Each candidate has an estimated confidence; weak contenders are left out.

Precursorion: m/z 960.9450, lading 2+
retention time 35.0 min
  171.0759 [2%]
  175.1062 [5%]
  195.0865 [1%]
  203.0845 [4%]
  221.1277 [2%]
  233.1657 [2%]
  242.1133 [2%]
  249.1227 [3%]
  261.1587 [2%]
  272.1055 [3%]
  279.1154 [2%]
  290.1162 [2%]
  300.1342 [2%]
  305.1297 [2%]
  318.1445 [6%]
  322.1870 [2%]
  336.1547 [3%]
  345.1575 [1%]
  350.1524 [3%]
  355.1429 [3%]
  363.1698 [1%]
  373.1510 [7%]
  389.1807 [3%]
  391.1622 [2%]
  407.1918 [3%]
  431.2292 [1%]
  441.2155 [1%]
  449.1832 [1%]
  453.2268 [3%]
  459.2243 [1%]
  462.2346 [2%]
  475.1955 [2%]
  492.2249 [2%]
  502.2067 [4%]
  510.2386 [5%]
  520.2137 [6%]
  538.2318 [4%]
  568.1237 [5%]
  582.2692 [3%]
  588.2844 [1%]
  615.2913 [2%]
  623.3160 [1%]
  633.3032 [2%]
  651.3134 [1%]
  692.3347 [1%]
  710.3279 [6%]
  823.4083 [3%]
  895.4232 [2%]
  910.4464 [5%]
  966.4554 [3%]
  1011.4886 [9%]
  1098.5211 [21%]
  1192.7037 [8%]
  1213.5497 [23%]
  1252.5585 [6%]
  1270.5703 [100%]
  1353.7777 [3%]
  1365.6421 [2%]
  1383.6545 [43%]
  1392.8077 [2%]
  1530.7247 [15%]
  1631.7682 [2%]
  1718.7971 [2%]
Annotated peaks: b(2) at 203.0845 | internal TF-CO at 221.1277 | internal FI-CO at 233.1657 | internal TF at 249.1227 | internal FI at 261.1587 | b(3)-H2O at 272.1055 | internal MF at 279.1154 | b(3) at 290.1162 | internal STF-H2O at 318.1445 | y(2) at 322.1870 | internal STF at 336.1547 | a(4) at 363.1698 | b(4)-H2O at 373.1510 | b(4) at 391.1622 | internal ASTF at 407.1918 | y(3) at 453.2268 | a(5) at 510.2386 | b(5) at 538.2318 | y(4) at 582.2692 | b(6)-H2O at 633.3032 | b(6) at 651.3134 | y(12)++ at 692.3347 | y(5) at 710.3279 | y(6) at 823.4083 | y(16)++ at 895.4232 | y(7) at 910.4464 | y(8) at 1011.4886 | y(9) at 1098.5211 | y(10) at 1213.5497 | y(11)-H2O at 1252.5585 | y(11) at 1270.5703 | y(12)-H2O at 1365.6421 | y(12) at 1383.6545 | y(13) at 1530.7247 | y(14) at 1631.7682 | y(15) at 1718.7971
Top candidate: MASTFIGN(+0.98)STSIQEMFR
How sure: high
Mods: deamidation on N8
Elemental formula: C82H129N21O28S2
Calculated monoisotopic mass: 1919.8757 Da
Error: -0.1 ppm
Matched intensity: 81%
Bond coverage: 15 of 16
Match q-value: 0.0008
Residues the ladder does not order: F16-R17

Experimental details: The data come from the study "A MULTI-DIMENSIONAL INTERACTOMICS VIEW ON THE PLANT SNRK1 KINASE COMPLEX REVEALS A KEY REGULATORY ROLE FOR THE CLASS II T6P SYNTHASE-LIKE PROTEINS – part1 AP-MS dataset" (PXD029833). Sample origin: Arabidopsis thaliana. Proteins were proteolysed with trypsin.